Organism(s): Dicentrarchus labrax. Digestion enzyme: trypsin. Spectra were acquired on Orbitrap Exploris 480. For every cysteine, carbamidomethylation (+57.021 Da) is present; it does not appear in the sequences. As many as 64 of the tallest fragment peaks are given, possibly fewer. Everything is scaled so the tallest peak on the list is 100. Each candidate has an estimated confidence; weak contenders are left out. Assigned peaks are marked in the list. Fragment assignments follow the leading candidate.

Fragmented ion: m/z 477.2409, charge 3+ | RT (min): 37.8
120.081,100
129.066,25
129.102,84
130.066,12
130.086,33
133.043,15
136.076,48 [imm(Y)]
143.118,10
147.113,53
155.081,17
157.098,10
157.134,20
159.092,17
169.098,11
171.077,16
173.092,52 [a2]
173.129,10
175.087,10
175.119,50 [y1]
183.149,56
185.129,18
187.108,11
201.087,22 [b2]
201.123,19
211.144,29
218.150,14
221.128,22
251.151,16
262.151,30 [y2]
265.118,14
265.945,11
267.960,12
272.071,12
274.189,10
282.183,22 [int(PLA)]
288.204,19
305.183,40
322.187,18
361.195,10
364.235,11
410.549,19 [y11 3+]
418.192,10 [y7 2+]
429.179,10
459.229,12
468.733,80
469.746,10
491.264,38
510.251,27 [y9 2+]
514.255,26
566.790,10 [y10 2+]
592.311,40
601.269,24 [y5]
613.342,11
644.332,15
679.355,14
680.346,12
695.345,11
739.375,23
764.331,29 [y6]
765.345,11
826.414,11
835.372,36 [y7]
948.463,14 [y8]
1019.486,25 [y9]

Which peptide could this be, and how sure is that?
AEPLALAYSHDSR (high)
Likely also present: QSFTWSAK (2+), giving y1 (147.113), y2 (218.150), y3 (305.183), y4 (491.264), y5 (592.311), y6 (739.375), y7 (826.414)